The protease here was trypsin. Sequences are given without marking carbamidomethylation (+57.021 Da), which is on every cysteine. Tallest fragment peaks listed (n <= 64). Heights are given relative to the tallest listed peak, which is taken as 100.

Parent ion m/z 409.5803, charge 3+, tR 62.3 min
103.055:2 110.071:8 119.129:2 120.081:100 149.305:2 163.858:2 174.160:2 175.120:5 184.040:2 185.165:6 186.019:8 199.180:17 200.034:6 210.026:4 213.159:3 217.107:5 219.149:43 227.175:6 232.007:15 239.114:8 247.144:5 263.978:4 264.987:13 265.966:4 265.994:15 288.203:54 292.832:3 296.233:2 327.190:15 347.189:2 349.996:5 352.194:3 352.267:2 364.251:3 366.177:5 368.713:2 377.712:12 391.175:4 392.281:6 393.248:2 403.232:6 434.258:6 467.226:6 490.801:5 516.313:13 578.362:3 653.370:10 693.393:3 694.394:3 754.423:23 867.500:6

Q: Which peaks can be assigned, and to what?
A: 175.12 = y1 | 288.20 = y2 | 403.23 = y3 | 516.31 = y4 | 653.37 = y5 | 327.19 = y5++ | 754.42 = y6 | 377.71 = y6++ | 867.50 = y7 | 434.26 = y7++ | 490.80 = y8++ | 247.14 = b2 | 368.71 = y6-H2O++ | 219.15 = a2 | 185.17 = int VL-CO | 199.18 = int LL-CO | 213.16 = int VL | 227.18 = int LL | 239.11 = int TH | 366.18 = int HLD | 467.23 = int THLD | 110.07 = H immonium | 120.08 = F immonium

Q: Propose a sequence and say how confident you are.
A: FVLLTHLDLR, probability 0.99

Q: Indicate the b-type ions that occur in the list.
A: b2.

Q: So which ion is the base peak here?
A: mz=120.081; ion=F immonium; description=the immonium ion of phenylalanine

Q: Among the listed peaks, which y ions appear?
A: y1, y2, y3, y4, y5, y6, y7 and y8.

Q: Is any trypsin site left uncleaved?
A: No.